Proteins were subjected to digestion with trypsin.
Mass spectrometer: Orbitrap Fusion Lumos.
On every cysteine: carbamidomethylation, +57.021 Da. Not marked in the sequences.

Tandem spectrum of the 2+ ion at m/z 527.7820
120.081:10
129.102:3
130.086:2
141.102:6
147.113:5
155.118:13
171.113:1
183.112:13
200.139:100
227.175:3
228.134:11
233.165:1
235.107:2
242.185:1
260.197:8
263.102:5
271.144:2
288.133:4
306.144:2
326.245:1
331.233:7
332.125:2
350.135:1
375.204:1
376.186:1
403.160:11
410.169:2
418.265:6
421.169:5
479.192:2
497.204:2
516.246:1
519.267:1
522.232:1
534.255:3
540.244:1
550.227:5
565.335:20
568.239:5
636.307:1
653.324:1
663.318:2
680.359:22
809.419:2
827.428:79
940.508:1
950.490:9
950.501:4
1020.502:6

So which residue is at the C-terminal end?
Lysine (K)

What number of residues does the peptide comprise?
Peptide length = 10 residues.

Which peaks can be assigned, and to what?
y1 = 147.113, y2 = 260.197, y6 = 680.359, y7 = 827.428, y8 = 940.508, b3 = 228.134, b4 = 375.204, y1-H2O = 129.102, y1-NH3 = 130.086, y2-H2O = 242.185, y7-H2O = 809.419, a3 = 200.139, parent-NH3^2+ = 519.267, internal GI = 171.113, internal FS = 235.107, internal DF = 263.102, internal FSA-H2O = 288.133, internal FSA = 306.144, internal DFL = 376.186, internal FSAD = 421.169, imm F = 120.081

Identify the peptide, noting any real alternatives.
GGIFSADFLK
Estimated probability: 99%

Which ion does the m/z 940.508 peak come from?
Assignment for m/z 940.508: y8, i.e. the last 8 residues (IFSADFLK), charge 1+.